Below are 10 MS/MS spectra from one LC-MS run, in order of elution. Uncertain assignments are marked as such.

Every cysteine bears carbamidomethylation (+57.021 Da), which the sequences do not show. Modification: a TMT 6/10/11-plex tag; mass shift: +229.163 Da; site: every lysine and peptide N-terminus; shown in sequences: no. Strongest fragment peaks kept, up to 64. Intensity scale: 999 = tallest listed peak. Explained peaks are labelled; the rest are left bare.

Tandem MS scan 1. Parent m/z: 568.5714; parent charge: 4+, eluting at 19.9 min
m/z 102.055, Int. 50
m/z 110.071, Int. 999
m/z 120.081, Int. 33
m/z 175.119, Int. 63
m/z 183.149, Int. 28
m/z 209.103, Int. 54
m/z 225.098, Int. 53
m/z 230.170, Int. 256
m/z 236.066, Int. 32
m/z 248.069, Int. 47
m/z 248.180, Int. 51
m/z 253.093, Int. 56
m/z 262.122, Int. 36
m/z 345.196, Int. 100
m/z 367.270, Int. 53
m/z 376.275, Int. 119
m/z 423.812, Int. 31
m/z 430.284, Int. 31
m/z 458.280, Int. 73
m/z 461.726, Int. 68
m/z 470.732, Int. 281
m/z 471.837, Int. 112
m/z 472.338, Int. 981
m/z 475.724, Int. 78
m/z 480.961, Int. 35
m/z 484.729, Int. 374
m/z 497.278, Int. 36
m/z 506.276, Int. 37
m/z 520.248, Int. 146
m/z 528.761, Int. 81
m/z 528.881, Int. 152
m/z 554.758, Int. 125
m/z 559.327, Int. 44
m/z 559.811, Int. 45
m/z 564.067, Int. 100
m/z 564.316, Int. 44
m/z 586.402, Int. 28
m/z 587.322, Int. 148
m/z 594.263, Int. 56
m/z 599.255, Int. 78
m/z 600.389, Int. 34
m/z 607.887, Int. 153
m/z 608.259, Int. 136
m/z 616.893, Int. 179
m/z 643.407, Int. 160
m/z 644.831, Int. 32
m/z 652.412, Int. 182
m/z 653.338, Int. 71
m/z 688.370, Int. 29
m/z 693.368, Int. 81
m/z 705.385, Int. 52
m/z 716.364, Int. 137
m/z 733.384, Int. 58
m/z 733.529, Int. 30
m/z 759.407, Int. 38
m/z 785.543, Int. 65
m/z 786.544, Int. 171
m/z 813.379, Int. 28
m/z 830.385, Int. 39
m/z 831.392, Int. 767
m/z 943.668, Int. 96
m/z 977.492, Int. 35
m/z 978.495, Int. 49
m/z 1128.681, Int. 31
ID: not identified

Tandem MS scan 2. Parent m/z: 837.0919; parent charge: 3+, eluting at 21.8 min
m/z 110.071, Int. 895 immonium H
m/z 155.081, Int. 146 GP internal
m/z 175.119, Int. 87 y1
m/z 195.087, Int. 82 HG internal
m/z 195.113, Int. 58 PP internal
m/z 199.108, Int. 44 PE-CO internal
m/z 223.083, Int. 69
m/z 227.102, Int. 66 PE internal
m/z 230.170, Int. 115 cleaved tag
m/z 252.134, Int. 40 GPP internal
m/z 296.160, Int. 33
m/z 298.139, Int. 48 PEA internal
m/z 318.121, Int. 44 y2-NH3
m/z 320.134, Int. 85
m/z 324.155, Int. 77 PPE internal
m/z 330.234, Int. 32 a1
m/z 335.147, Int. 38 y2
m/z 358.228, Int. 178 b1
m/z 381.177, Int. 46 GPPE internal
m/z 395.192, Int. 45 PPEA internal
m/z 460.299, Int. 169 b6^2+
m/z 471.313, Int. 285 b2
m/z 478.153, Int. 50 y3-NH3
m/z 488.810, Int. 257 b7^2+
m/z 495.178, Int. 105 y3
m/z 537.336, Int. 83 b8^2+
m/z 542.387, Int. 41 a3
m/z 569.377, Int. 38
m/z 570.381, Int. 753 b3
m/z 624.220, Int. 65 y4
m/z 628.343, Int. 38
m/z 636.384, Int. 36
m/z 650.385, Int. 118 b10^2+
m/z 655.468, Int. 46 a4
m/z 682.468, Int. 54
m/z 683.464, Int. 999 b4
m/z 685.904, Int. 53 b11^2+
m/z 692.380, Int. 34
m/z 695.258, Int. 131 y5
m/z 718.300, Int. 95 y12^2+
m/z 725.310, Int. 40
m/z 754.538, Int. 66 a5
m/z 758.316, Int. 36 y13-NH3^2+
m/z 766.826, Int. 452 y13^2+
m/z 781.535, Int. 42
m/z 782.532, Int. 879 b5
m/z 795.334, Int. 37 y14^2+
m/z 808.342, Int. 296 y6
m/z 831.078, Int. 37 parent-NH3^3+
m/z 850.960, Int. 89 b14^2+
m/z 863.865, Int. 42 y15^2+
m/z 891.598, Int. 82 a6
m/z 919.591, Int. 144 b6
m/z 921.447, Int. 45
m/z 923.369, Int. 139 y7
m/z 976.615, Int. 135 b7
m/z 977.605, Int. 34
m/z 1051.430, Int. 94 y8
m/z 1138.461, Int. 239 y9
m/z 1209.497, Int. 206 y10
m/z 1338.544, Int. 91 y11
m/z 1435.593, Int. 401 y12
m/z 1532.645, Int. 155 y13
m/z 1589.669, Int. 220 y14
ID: QLVIVHGPPEASQDLAECCR as its M+1 isotope
P(correct): 99%
Residues the ladder does not order: none

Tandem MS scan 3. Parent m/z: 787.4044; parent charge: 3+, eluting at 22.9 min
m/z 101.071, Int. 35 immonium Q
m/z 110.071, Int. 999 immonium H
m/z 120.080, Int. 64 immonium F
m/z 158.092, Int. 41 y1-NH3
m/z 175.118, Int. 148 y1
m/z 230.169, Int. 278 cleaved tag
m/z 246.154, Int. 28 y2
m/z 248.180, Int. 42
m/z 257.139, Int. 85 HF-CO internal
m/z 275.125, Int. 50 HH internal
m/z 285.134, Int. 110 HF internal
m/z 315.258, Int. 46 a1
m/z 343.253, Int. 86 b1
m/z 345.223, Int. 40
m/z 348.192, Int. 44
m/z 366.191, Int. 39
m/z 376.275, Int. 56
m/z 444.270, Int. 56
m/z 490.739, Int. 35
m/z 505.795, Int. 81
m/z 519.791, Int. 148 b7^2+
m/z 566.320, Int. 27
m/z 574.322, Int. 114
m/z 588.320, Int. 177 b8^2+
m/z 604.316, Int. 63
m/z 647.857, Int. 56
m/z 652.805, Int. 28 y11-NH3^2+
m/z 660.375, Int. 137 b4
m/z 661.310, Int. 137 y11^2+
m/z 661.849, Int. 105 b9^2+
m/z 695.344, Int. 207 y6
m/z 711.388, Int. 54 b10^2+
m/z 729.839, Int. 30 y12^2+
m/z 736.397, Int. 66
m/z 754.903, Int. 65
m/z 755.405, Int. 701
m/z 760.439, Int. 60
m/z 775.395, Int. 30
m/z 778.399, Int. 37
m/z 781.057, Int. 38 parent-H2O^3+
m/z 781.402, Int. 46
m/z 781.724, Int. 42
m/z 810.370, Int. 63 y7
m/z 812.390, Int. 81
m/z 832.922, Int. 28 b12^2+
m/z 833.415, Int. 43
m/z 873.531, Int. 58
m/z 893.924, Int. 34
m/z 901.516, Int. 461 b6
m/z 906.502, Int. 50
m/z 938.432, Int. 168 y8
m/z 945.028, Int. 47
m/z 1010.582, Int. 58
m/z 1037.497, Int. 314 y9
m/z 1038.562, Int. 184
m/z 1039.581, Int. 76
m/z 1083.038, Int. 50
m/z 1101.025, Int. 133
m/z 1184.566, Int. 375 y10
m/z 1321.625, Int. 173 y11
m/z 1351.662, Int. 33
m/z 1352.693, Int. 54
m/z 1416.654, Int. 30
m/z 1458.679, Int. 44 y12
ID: ITSEQLHHFVQN(+0.98)NFTSAR as its M+1 isotope
P(correct): 90%
Residues the ladder does not order: T2-E4, Q5-L6, N13-S16

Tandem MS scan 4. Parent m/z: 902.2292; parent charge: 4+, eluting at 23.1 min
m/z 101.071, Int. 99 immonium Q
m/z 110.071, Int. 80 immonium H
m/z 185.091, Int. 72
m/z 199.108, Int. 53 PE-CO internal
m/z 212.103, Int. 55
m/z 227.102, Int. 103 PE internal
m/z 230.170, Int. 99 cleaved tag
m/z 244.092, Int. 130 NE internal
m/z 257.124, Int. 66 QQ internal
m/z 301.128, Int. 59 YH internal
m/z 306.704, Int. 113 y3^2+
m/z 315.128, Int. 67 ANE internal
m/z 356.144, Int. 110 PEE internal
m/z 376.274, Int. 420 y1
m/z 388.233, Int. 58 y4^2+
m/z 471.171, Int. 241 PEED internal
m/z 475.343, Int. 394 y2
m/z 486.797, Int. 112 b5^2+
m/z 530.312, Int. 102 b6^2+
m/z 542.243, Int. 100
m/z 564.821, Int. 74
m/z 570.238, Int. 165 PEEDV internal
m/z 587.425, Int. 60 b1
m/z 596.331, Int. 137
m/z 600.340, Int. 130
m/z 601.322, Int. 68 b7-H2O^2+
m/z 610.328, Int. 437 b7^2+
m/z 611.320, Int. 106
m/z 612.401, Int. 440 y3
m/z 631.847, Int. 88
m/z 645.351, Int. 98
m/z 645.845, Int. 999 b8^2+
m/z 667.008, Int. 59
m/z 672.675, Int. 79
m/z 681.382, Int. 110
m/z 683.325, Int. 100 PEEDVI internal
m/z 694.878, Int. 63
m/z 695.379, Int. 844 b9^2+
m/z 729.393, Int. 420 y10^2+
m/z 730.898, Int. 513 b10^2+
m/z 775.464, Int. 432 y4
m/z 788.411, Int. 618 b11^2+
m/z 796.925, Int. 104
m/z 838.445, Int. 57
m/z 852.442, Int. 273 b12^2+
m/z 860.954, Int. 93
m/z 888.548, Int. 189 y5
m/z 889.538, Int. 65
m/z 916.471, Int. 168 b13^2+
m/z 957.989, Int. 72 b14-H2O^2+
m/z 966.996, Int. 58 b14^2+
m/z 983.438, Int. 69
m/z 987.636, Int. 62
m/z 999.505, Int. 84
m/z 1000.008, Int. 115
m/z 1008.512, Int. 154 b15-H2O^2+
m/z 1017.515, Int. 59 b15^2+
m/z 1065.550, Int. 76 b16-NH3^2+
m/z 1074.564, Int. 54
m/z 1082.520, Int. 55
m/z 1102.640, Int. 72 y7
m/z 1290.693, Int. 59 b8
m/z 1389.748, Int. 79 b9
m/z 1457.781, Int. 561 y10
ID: KAANESCAVADQQTTIPEEDVIYHVK as its M+2 isotope
P(correct): 99%
Residues the ladder does not order: A2-E5, P17-E19, D20-V21

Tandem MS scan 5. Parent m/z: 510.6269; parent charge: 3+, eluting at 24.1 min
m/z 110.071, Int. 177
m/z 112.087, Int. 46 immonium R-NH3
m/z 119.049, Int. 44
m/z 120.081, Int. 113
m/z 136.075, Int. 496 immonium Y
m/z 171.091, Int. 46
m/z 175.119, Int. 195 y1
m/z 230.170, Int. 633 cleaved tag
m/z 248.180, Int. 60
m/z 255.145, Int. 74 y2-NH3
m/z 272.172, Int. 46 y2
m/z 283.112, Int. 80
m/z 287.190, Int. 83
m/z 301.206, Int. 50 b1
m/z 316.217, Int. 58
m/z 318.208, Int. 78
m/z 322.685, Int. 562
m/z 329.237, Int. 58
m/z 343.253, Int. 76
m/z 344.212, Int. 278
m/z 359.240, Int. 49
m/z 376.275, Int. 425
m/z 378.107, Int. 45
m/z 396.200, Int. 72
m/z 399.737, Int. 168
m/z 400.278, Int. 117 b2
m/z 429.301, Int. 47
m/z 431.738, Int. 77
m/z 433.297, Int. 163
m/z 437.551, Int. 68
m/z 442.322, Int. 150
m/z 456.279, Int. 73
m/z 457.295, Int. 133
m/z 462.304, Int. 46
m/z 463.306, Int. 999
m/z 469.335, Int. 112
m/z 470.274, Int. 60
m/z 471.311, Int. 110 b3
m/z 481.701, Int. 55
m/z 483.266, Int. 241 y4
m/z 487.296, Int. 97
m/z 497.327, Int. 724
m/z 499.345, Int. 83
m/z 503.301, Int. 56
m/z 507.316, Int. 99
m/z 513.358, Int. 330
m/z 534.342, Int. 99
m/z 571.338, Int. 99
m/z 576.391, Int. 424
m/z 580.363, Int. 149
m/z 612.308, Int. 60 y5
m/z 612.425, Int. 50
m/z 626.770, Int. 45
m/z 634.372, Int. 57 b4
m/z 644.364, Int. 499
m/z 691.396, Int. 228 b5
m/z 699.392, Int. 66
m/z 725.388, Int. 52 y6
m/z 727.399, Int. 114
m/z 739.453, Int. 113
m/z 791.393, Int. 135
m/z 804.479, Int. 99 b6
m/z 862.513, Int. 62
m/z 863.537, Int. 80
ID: AVAYGLIEPNPR as its M+1 isotope
P(correct): 99%
Residues the ladder does not order: P9-N10

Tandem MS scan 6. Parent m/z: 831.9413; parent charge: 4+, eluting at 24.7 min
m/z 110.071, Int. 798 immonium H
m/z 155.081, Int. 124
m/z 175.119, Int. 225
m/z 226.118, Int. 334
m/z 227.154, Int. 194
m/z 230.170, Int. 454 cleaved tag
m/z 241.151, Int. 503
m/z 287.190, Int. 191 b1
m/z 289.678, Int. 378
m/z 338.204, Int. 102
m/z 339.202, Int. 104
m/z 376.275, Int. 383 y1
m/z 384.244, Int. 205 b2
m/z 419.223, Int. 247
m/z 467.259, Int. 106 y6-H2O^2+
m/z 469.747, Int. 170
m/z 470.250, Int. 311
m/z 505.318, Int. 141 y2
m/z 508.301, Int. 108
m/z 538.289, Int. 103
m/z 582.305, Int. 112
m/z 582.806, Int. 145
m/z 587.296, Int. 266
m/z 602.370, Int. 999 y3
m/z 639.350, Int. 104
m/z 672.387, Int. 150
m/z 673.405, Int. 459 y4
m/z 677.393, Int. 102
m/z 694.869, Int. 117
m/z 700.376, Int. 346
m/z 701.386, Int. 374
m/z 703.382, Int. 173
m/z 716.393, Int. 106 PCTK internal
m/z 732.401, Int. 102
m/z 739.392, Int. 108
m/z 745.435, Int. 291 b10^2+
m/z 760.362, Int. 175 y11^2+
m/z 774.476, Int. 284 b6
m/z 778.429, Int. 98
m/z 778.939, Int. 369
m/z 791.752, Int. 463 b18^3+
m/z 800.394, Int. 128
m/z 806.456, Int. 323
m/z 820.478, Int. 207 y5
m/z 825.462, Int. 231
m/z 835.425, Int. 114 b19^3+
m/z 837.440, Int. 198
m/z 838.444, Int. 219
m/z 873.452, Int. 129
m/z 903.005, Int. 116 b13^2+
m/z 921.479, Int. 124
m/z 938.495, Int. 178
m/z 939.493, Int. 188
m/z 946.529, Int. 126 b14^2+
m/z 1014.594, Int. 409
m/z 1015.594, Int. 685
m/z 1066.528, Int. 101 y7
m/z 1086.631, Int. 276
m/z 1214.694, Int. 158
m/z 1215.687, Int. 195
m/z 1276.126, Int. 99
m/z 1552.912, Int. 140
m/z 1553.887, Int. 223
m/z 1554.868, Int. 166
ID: GPPPPVPCTKPAFSHTQDMFAPEK as its M+1 isotope
P(correct): 75%
Next best: GPPPPVPCTKPAFSHTQ(+0.98)DMFAPEK (confidence 20%)

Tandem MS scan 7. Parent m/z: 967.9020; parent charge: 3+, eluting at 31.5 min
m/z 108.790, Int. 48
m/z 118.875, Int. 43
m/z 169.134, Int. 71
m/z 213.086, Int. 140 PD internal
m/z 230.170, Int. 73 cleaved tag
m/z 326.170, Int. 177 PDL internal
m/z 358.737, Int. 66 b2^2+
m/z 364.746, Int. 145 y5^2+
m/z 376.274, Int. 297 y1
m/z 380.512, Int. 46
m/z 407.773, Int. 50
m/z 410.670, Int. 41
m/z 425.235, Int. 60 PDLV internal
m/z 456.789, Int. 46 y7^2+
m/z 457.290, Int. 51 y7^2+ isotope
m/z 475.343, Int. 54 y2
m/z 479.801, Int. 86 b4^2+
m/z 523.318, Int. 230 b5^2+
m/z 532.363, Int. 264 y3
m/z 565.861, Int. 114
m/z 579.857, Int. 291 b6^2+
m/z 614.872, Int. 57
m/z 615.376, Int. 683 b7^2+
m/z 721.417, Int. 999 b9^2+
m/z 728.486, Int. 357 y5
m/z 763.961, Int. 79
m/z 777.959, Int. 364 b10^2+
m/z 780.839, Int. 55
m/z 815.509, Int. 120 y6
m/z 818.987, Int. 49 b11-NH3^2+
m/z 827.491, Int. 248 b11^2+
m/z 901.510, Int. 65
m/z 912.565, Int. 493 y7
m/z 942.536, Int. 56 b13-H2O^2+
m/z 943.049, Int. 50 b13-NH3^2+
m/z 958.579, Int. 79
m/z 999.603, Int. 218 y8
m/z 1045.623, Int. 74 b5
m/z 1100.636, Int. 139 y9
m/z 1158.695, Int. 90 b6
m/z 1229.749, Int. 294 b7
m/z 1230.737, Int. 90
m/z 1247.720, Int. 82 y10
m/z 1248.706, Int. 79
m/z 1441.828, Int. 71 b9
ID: KEIESLAPDLVFTSPSPVGVK as its M+1 isotope
P(correct): 99%
Residues the ladder does not order: K1-E2, I3-E4, P8-D9, P17-V18

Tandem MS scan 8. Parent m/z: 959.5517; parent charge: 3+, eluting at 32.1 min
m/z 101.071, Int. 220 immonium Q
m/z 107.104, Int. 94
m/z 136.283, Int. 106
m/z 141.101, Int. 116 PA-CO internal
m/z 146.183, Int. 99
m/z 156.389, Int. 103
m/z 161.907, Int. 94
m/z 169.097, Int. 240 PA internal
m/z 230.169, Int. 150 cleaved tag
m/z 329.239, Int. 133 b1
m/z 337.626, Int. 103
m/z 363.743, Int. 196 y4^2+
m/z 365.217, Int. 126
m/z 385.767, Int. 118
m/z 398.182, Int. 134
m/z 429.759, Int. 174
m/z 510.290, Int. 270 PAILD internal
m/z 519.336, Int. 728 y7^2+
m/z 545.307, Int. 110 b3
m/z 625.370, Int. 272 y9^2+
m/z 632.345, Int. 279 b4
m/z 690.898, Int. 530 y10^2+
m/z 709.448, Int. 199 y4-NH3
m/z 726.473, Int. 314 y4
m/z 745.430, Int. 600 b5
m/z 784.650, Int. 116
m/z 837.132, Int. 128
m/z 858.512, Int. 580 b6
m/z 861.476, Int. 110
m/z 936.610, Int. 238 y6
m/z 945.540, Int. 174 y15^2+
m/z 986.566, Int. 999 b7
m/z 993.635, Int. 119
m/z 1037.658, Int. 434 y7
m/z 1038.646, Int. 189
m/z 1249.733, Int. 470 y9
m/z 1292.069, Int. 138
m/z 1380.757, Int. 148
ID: VSESLLQPAILDMPDTPIPPKR as its M+1 isotope
P(correct): 99%
Residues the ladder does not order: S2-E3, P8-D12, P14-D15, P17-I18, P19-R22

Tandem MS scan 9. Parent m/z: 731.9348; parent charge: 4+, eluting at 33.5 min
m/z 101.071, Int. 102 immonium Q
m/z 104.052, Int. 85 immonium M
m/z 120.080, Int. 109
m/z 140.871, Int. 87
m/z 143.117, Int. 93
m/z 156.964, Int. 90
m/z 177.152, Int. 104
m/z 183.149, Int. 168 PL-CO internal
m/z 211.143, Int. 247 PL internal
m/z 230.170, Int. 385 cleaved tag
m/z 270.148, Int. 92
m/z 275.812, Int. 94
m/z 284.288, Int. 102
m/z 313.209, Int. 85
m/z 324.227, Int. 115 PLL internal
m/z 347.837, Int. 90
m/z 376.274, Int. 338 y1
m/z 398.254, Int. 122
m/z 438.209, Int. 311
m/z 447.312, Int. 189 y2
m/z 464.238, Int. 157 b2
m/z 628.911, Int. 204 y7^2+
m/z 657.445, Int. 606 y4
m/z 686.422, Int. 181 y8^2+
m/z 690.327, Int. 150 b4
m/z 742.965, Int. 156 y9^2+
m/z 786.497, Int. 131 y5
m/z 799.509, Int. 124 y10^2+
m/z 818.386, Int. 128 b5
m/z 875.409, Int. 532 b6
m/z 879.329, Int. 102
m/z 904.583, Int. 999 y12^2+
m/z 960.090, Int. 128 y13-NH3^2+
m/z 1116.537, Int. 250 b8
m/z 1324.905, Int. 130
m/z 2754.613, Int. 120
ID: M(+15.99)SPEQGLQPLLLDKLEPLAK as its M+1 isotope
P(correct): 98%
Residues the ladder does not order: M1-S2, P3-E4, L7-Q8, P9-L10, K14-L15, P17-L18

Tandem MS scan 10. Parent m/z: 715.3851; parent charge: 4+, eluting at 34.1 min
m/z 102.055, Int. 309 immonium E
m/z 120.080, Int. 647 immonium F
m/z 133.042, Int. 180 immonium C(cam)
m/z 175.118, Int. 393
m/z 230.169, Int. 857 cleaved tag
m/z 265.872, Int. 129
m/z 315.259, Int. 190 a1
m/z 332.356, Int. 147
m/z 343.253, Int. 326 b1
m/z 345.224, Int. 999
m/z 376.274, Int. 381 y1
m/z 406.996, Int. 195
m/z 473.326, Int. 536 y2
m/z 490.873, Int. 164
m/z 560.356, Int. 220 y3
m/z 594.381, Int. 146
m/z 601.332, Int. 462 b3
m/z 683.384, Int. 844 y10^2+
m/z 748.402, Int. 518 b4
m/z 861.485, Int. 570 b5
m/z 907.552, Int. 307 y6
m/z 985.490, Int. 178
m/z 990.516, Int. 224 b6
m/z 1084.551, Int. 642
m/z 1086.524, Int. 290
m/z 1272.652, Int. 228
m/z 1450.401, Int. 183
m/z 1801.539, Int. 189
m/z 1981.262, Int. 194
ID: IEEFLEQTLCPPTYPHLSPK as its M+1 isotope
P(correct): 98%
Residues the ladder does not order: Q7-C10, P11-Y14, P15-L17

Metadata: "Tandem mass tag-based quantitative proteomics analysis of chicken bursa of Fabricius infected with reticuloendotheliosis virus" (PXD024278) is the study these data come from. Sample source (organism): Gallus gallus. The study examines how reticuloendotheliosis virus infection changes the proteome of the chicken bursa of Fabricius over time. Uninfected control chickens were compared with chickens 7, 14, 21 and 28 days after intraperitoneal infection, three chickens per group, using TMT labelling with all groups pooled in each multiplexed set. The sample: strain: specific-pathogen-free chicken; material: bursa of Fabricius; fraction: 8. Proteolysis: trypsin. MS/MS on Q Exactive Plus, fragmentation by HCD.